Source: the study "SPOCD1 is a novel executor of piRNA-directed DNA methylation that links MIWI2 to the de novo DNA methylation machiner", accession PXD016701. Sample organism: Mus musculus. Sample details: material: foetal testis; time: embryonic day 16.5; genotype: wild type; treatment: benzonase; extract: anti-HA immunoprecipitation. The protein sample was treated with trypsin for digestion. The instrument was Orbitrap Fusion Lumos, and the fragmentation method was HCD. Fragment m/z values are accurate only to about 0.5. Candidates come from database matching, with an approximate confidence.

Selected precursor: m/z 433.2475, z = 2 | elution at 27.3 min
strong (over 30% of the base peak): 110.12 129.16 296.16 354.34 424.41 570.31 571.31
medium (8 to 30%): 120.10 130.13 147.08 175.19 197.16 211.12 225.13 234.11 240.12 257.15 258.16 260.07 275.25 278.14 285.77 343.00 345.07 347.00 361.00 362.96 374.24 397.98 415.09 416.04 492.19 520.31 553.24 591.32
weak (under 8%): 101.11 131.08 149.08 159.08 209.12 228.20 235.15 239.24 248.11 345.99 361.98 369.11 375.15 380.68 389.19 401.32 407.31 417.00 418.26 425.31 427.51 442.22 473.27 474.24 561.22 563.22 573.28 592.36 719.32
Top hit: ASHPVVQK (0.99)
Modifications: none; Molecular formula: C38H64N12O11; Mass error: -1.5 ppm; Bond coverage: 7 of 7; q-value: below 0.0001; Protein match: Midasin (Mdn1, A2ANY6); Location: 997-1004; Neutral mass: 864.480 Da
Peak assignments:
- 570.31: y5
- 110.12: immonium H
- 354.34: y6++
- 296.16: b3
- 129.16: y1-H2O
- 571.31: y5 iso1
- 424.41: precursor-H2O++
- 278.14: b3-H2O
- 147.08: y1
- 591.32: b6
- 374.24: y3
- 492.19: b5
- 258.16: y2-NH3
- 275.25: y2
- 397.98: y7++
- 285.77: y5++
- 257.15: y2-H2O
- 573.28: b6-H2O
- 592.36: b6 iso1
- 719.32: b7
- 474.24: b5-H2O
- 473.27: y4
- 159.08: b2